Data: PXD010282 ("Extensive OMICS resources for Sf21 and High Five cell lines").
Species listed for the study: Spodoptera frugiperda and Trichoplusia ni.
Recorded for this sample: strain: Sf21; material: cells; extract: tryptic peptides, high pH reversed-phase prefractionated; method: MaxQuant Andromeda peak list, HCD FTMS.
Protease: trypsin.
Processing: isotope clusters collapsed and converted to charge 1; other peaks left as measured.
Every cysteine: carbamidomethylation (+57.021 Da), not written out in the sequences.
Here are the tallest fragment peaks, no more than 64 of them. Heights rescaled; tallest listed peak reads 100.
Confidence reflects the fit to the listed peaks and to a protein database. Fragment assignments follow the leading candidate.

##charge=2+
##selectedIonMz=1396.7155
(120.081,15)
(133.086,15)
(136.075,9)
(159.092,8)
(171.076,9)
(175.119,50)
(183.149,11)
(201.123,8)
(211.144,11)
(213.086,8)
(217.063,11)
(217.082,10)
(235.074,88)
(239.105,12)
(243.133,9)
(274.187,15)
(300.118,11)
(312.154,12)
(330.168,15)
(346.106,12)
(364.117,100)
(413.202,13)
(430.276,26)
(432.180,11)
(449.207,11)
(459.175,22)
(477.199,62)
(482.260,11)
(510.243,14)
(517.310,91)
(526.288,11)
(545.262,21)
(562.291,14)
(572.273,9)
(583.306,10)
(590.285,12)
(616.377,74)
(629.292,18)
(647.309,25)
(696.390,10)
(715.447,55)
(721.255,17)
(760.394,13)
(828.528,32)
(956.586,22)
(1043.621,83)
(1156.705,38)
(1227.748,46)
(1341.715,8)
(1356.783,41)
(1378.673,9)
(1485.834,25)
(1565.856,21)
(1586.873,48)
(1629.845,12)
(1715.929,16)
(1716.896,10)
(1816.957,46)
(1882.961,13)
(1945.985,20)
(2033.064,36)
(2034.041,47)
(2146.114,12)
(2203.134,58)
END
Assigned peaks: 175.119: y1, 274.187: y2, 430.276: y4, 517.310: y5, 616.377: y6, 715.447: y7, 828.528: y8, 956.586: y9, 1043.621: y10, 1156.705: y11, 1227.748: y12, 1356.783: y13, 1485.834: y14, 1586.873: y15, 1715.929: y16, 1816.957: y17, 1945.985: y18, 2146.114: y20, 2203.134: y21, 235.074: b2, 364.117: b3, 477.199: b4, 590.285: b5, 647.309: b6, 760.394: b7, 171.076: b2-CH4SO, 217.063: b2-H2O, 300.118: b3-CH4SO, 346.106: b3-H2O, 413.202: b4-CH4SO, 526.288: b5-CH4SO, 572.273: b5-H2O, 583.306: b6-CH4SO, 629.292: b6-H2O, 696.390: b7-CH4SO, 449.207: a4, 562.291: a5, 201.123: int(LS), 217.082: int(SE), 243.133: int(EL), 312.154: int(SEL-H2O), 330.168: int(SEL)
Peptide candidates:
1. M[+15.9949]SELLGLSETETEEALSQLVVSGVVR - firm, 99%
Mods: oxidation on M1
Molecular formula: C118H202N30O45S
Monoisotopic mass: 2791.4161 Da
Mass error: +0.1 ppm
Bond coverage: 23 of 25
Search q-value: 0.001